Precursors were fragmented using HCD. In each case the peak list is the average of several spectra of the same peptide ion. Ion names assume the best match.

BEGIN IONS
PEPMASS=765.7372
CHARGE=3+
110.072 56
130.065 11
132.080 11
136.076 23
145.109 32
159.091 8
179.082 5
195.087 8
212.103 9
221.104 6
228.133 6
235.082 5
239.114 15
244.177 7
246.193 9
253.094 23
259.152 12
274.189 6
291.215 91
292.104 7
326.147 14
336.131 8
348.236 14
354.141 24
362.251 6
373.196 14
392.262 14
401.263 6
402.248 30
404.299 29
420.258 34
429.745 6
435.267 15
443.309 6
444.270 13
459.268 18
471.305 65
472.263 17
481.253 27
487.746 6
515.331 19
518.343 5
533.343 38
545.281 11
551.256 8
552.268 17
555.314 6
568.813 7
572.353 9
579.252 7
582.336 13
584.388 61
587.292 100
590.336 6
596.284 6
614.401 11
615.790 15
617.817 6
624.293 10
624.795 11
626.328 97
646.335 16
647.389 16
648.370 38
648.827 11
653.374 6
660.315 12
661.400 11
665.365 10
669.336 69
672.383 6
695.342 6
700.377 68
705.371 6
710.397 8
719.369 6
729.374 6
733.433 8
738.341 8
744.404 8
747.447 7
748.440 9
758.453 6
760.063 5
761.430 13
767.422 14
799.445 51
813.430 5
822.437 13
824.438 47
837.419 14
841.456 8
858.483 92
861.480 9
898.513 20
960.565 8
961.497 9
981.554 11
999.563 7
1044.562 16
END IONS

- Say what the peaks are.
  y1 (291.215) | y2 (420.258) | y3 (533.343) | y4 (647.389) | y5 (761.430) | y6 (858.483) | y6++ (429.745) | y7 (1044.562) | y9++ (648.827) | b1 (259.152) | b2 (373.196) | b3 (472.263) | b4 (587.292) | b5 (700.377) | b6 (799.445) | b7 (898.513) | b8 (999.563) | b9++ (568.813) | b10++ (626.328) | b11++ (719.369) | y1-NH3 (274.189) | y2-H2O (402.248) | y3-H2O (515.331) | y5-NH3 (744.404) | y6-NH3 (841.456) | b8-H2O (981.554) | b10-NH3++ (617.817) | a3 (444.270) | a5 (672.383) | p-NH3+++ (760.063) | int(PN) (212.103) | int(TH-H2O) (221.104) | int(NI) (228.133) | int(TH) (239.114) | int(HD) (253.094) | int(PNN) (326.147) | int(THD-H2O) (336.131) | int(THD) (354.141) | immonium H (110.072) | immonium W (159.091) | cleaved tag (145.109)

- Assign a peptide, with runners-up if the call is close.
  (itraq4)-NNVDIVVTHDWPNNIEK(itraq4) (99%)